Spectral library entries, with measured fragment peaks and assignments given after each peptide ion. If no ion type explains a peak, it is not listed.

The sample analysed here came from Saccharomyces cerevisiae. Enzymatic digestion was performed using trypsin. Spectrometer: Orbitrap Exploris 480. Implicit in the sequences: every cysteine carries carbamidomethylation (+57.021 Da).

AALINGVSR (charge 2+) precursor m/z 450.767
115.087 0.19 (a(2)); 143.082 0.19 (b(2)); 158.092 0.04 (y(1)-NH3); 175.119 0.28 (y(1));
228.133 0.04 (IN internal); 245.124 0.05 (y(2)-NH3); 256.167 0.29 (b(3)); 262.152 0.07 (y(2));
343.210 0.09 (y(3)-H2O); 418.242 0.19 (y(4)); 515.256 0.15 (y(5)-NH3); 532.284 1.00 (y(5));
628.341 0.05 (y(6)-NH3); 645.368 0.74 (y(6)); 758.454 0.36 (y(7))
Match confidence: 99%

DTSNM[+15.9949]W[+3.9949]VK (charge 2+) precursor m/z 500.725
129.102 0.24 (y(1)-H2O); 130.086 0.29 (y(1)-NH3); 147.113 0.50 (y(1)); 189.087 1.00 (a(2));
199.071 0.27 (b(2)-H2O); 202.082 0.07 (SN internal); 217.082 0.30 (b(2)); 246.181 0.28 (y(2));
262.086 0.08 (NM[+15.9949] internal); 286.103 0.11 (b(3)-H2O); 338.118 0.14 (M[+15.9949]W[+3.9949] internal); 349.119 0.10 (SNM[+15.9949] internal);
349.169 0.04 (y(5)++); 392.687 0.03 (y(6)++); 419.229 0.16 (y(3)-NH3); 436.257 0.09 (y(3));
437.187 0.04 (M[+15.9949]W[+3.9949]V internal); 452.159 0.05 (NM[+15.9949]W[+3.9949] internal); 519.292 0.07 (y(4)-CH4SO); 539.192 0.11 (SNM[+15.9949]W[+3.9949] internal);
565.188 0.05 (b(5)); 583.290 0.17 (y(4)); 633.333 0.14 (y(5)-CH4SO); 680.304 0.03 (y(5)-NH3);
697.333 0.34 (y(5)); 720.367 0.68 (y(6)-CH4SO); 766.356 0.06 (y(6)-H2O); 767.340 0.07 (y(6)-NH3);
784.363 0.82 (y(6))
Match confidence: 90%

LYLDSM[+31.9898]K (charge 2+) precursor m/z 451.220
129.102 0.35 (y(1)-H2O); 130.086 0.12 (y(1)-NH3); 136.076 1.00 (immonium Y); 147.113 0.18 (y(1));
249.160 0.75 (a(2)); 251.070 0.04 (SM[+31.9898] internal); 277.155 0.12 (b(2)); 298.138 0.04 (LDS-H2O internal);
310.145 0.16 (y(2)); 316.152 0.05 (LDS internal); 397.175 0.43 (y(3)); 512.202 0.37 (y(4));
625.286 0.85 (y(5)); 788.347 0.49 (y(6))
Match confidence: 90%